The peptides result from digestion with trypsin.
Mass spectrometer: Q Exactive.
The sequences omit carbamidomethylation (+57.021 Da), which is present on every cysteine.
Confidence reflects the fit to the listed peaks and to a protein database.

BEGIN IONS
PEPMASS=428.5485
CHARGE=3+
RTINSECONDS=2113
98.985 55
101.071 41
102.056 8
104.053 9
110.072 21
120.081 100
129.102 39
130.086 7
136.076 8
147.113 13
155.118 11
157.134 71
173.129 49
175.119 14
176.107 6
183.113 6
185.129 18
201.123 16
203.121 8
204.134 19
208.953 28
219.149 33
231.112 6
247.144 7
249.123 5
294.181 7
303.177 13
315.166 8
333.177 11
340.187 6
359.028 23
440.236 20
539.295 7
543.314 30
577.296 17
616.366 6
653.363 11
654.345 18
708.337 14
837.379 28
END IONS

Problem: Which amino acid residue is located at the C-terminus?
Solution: R (arginine).

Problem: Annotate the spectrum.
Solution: 175.12 (y(1)), 303.18 (y(2)), 440.24 (y(3)), 577.30 (y(4)), 708.34 (y(5)), 837.38 (y(6)), 247.14 (b(2)), 219.15 (a(2)), 101.07 (imm Q), 102.06 (imm E), 104.05 (imm M), 110.07 (imm H), 120.08 (imm F)

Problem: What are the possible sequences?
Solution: VFTVEMHHQR
Estimated probability: 0.99

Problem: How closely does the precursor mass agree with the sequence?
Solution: The error is -0.3 ppm relative to the theoretical m/z of 428.5486.